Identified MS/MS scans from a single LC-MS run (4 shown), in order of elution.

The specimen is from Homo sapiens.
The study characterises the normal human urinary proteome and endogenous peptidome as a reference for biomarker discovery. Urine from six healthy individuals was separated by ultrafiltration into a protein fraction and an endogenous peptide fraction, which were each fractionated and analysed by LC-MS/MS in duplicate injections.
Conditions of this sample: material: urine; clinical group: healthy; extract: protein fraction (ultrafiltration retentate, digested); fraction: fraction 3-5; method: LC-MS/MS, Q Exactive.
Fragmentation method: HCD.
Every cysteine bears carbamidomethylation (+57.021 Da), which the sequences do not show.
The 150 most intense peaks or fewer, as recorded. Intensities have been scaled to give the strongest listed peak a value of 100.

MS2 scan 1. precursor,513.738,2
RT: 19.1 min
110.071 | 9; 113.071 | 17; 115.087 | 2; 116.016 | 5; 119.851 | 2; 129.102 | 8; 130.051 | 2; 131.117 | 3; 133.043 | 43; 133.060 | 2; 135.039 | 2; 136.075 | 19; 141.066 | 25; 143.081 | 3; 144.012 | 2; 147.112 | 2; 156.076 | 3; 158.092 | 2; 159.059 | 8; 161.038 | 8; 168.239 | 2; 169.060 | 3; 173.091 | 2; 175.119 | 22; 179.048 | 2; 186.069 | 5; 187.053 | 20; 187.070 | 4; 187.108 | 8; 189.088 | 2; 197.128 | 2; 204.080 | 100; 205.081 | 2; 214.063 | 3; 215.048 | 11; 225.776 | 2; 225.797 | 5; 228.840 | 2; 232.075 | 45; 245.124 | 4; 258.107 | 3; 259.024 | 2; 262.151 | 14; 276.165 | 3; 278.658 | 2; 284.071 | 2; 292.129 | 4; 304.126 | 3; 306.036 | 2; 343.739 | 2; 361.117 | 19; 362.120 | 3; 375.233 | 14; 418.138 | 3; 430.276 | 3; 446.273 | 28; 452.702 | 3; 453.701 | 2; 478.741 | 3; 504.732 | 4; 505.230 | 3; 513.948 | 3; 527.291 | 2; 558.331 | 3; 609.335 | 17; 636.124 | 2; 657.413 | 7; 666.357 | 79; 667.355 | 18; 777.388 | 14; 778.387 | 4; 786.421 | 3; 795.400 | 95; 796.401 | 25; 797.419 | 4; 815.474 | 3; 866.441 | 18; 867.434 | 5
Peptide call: CAEGYALSR - secure, 99%
Calculated mass: 1025.4600 Da
Share of listed intensity explained: 73%
Protein: Pro-epidermal growth factor (EGF, P01133)
Position in protein: 341-349
Fragment annotation:
175.119: y1
262.151: y2
375.233: y3
446.273: y4
609.335: y5
666.357: y6
795.400: y7
866.441: y8
232.075: b2
361.117: b3
418.138: b4
158.092: y1-NH3
245.124: y2-NH3
777.388: y7-H2O
214.063: b2-H2O
133.043: a1
204.080: a2
504.732: p-H2O^2+
169.060: int. EG-H2O
187.070: int. EG
258.107: int. AEG
292.129: int. GYA
136.075: imm Y
205.081: a2 M+1
362.120: b3 M+1
505.230: p-H2O^2+ M+1
667.355: y6 M+1
778.387: y7-H2O M+1
796.401: y7 M+1

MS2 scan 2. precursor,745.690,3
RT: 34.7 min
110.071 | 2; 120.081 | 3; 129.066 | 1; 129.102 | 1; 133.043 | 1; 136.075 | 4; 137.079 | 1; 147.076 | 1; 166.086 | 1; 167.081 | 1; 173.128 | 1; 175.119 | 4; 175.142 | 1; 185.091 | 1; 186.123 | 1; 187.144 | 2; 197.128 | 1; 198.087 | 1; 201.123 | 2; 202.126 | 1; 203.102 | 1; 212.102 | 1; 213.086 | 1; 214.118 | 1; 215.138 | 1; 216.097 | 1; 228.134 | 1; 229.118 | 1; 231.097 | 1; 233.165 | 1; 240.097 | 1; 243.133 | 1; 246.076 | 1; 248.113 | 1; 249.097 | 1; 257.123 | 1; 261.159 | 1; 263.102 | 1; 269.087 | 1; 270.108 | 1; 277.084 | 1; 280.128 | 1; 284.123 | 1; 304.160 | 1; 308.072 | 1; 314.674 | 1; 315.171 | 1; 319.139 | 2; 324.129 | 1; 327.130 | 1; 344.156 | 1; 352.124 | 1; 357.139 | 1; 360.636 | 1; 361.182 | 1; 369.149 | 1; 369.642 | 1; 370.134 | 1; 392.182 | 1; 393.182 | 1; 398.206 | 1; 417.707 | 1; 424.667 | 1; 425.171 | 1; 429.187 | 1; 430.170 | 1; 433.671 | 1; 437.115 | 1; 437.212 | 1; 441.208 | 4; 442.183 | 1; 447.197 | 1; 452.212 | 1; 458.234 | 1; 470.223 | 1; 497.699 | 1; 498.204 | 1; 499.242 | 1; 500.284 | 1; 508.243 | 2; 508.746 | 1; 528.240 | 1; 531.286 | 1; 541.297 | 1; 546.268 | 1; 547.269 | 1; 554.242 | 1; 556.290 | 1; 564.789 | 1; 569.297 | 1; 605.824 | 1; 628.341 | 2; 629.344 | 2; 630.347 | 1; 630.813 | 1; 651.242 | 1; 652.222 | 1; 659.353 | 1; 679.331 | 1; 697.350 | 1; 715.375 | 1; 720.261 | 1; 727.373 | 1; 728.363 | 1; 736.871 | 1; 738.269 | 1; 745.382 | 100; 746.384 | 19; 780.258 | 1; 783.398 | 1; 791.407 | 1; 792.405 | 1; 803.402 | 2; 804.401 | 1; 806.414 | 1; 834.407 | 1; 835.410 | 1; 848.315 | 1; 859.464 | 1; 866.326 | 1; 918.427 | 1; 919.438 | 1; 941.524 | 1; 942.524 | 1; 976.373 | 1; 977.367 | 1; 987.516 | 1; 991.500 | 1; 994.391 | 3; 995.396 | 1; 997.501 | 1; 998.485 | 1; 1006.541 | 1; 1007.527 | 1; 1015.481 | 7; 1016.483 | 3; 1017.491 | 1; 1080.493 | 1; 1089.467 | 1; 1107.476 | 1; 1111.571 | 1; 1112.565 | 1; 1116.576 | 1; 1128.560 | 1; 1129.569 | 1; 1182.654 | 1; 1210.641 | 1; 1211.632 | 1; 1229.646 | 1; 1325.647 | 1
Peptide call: TLCM[+15.9949]ESQQILPDGSLVQHY - probable, 90%
Calculated mass: 2234.0348 Da
Share of listed intensity explained: 19%
Protein: Maltase-glucoamylase (MGAM, O43451)
Position in protein: 1461-1479
Fragment annotation:
319.139: y2
447.197: y3
546.268: y4
659.353: y5
803.402: y7
918.427: y8
1015.481: y9
508.243: y9^2+
1128.560: y10
564.789: y10^2+
215.138: b2
651.242: b5
866.326: b7
994.391: b8
1107.476: b9
429.187: y3-H2O
430.170: y3-NH3
728.363: y6-H2O
499.242: y9-H2O^2+
197.128: b2-H2O
720.261: b6-H2O
976.373: b8-H2O
1089.467: b9-H2O
187.144: a2
270.108: int. PDG
344.156: int. SQQ
357.139: int. PDGS
437.115: int. CM[+15.9949]E
470.223: int. PDGSL
110.071: imm H
133.043: imm C(cam)
136.075: imm Y
137.079: imm Y M+1
508.746: y9^2+ M+1
547.269: y4 M+1
804.401: y7 M+1
919.438: y8 M+1
995.396: b8 M+1
1016.483: y9 M+1
1017.491: y9 M+2
1129.569: y10 M+1

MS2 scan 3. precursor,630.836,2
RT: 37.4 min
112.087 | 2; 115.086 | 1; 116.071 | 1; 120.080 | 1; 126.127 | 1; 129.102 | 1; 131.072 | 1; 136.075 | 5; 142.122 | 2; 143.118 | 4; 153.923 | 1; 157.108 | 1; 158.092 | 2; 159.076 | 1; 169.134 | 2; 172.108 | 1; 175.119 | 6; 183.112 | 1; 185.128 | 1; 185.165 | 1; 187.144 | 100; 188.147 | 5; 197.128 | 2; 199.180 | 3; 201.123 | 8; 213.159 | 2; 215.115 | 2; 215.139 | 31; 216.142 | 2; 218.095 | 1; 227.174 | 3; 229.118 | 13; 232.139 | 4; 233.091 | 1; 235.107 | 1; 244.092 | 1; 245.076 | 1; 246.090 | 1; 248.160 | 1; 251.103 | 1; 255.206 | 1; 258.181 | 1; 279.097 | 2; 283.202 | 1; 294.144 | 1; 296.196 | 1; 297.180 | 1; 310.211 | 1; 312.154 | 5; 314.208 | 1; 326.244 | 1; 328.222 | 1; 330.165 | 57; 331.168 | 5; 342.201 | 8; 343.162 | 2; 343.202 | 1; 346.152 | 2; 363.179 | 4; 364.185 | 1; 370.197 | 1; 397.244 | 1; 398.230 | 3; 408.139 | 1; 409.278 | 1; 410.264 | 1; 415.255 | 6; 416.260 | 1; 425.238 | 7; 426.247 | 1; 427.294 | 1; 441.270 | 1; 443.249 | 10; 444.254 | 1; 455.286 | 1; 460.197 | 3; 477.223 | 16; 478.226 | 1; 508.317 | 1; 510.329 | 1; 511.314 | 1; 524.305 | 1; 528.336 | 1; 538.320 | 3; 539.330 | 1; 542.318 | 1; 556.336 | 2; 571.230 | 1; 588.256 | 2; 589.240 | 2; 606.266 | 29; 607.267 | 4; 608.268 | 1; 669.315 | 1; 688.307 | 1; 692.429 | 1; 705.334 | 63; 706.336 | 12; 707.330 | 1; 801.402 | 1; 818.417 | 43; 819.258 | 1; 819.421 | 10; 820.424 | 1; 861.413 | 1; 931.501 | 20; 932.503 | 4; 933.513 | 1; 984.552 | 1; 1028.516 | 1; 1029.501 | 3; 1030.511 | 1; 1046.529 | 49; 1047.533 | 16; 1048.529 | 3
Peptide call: TLDLLVENMGR - secure, 99%
Calculated mass: 1259.6544 Da
Share of listed intensity explained: 93%
Protein: Beta-galactosidase (GLB1, P16278)
Position in protein: 472-482
Fragment annotation:
175.119: y1
232.139: y2
363.179: y3
477.223: y4
606.266: y5
705.334: y6
818.417: y7
931.501: y8
1046.529: y9
215.139: b2
330.165: b3
443.249: b4
556.336: b5
157.108: y1-H2O
158.092: y1-NH3
215.115: y2-NH3
346.152: y3-NH3
460.197: y4-NH3
588.256: y5-H2O
589.240: y5-NH3
688.307: y6-NH3
1028.516: y9-H2O
1029.501: y9-NH3
197.128: b2-H2O
312.154: b3-H2O
425.238: b4-H2O
538.320: b5-H2O
187.144: a2
415.255: a4
528.336: a5
185.165: int. LV-CO
199.180: int. LL-CO
201.123: int. LD-CO
213.159: int. LV
218.095: int. NM-CO
227.174: int. LL
229.118: int. LD
244.092: int. EN
246.090: int. NM
326.244: int. LLV
342.201: int. LDL
343.162: int. VEN
441.270: int. DLLV
455.286: int. LDLL
112.087: imm R-NH3
188.147: a2 M+1
216.142: b2 M+1
331.168: b3 M+1
343.202: int. LDL M+1
364.185: y3 M+1
416.260: a4 M+1
444.254: b4 M+1
478.226: y4 M+1
607.267: y5 M+1
608.268: y5 M+2
706.336: y6 M+1
819.421: y7 M+1
820.424: y7 M+2
932.503: y8 M+1
933.513: y8 M+2
1030.511: y9-NH3 M+1
1047.533: y9 M+1
1048.529: y9 M+2

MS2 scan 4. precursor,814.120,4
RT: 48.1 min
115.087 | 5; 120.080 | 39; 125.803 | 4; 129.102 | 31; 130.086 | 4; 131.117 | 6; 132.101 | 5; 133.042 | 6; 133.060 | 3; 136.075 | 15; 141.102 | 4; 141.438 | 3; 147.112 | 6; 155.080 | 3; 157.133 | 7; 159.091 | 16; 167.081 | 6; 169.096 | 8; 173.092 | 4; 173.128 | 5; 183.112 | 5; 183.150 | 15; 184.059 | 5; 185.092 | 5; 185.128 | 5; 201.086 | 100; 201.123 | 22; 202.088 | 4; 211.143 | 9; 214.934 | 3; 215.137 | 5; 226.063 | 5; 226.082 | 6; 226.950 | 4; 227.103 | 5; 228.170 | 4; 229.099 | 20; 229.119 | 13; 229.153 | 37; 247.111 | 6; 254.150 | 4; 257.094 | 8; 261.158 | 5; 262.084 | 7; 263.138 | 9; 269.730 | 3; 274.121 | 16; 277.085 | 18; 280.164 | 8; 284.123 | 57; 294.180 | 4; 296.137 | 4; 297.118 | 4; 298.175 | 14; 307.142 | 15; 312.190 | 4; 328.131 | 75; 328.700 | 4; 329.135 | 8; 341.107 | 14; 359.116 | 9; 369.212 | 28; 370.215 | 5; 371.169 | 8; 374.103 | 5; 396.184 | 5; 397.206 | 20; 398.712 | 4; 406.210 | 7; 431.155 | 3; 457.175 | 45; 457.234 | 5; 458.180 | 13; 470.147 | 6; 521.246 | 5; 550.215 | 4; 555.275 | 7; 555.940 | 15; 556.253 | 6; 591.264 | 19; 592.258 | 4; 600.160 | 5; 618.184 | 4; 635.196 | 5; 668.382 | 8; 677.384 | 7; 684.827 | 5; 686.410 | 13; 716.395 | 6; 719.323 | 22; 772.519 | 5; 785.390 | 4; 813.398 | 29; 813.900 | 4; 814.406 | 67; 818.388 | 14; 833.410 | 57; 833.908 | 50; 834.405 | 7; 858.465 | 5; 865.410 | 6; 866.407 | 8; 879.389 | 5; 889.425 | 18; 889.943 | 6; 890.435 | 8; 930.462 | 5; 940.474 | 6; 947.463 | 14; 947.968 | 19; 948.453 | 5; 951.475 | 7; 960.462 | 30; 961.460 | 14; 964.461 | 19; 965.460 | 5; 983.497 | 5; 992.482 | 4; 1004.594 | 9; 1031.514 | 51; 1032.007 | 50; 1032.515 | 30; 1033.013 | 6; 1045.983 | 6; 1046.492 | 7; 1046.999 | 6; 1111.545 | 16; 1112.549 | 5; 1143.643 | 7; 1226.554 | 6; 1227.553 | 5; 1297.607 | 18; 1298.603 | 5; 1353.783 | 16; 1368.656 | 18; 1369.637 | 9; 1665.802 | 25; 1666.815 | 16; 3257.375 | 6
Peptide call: CIAEVEN[+0.9840]DEMPADLPSLAADFVESKDVCK - probable, 90%; or CIAEVENDEMPADLPSLAADFVESKDVCK as its M+1 isotope - outside chance, 5%
The extra dalton could be deamidation or an isotope peak.
Calculated mass: 3252.4512 Da
Share of listed intensity explained: 42%
Protein: Albumin (ALB, P02768)
Position in protein: 313-341
Fragment annotation for the leading candidate:
147.112: y1
307.142: y2
406.210: y3
521.246: y4
865.410: y7
964.461: y8
1111.545: y9
1226.554: y10
1297.607: y11
1368.656: y12
684.827: y12^2+
1665.802: y15
833.410: y15^2+
555.940: y15^3+
889.943: y16^2+
947.463: y17^2+
1031.514: y19^2+
274.121: b2
129.102: y1-H2O
130.086: y1-NH3
719.323: y6-NH3
133.042: a1
280.164: int. LPS-H2O
284.123: int. PAD
298.175: int. LPS
369.212: int. PSLA
397.206: int. PADL
555.275: int. PSLAAD
120.080: imm F
370.215: int. PSLA M+1
833.908: y15^2+ M+1
834.405: y15^2+ M+2
947.968: y17^2+ M+1
965.460: y8 M+1
1032.007: y19^2+ M+1
1032.515: y19^2+ M+2
1033.013: y19^2+ M+3
1112.549: y9 M+1
1227.553: y10 M+1
1298.603: y11 M+1
1666.815: y15 M+1